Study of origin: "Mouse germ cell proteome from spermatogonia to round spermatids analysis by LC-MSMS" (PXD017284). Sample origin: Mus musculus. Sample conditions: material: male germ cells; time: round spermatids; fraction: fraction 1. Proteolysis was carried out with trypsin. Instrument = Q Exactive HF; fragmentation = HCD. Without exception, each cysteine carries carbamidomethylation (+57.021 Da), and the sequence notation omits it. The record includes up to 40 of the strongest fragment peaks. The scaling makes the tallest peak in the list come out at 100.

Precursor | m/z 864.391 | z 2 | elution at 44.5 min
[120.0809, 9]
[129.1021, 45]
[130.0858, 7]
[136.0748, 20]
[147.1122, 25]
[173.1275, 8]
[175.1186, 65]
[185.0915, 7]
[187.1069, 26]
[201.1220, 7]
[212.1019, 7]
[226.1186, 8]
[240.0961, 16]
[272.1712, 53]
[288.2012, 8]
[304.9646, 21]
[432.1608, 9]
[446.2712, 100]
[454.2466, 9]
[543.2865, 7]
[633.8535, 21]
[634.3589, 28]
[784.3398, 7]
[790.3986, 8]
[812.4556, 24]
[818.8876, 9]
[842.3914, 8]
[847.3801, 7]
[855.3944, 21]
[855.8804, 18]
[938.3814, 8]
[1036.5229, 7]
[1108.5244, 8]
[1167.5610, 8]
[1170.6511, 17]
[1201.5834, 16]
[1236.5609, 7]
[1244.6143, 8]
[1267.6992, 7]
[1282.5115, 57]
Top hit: CRDEMFVTAGN(deam)GTIR (99%)
Mods: deamidation on N11
Theoretical neutral mass: 1726.7767 Da
Bonds covered: 7 of 14
From protein: Cilia- and flagella-associated protein 52 (Cfap52, Q5F201)
Observed mass: 1726.767 Da
Stretches of unproven order: C1-D3, F6-V7, T8-N11, G12-T13
Peak labels: y1 = 175.1186; y2 = 288.2012; y4 = 446.2712; y8 = 790.3986; y10 = 1036.5229; y11 = 1167.5610; b3 = 432.1608; b7 = 938.3814; b11 = 1282.5115; y5-H2O = 543.2865; prec-H2O²⁺ = 855.3944; prec-NH3²⁺ = 855.8804; int. VT-CO = 173.1275; int. VT = 201.1220; Imm-F = 120.0809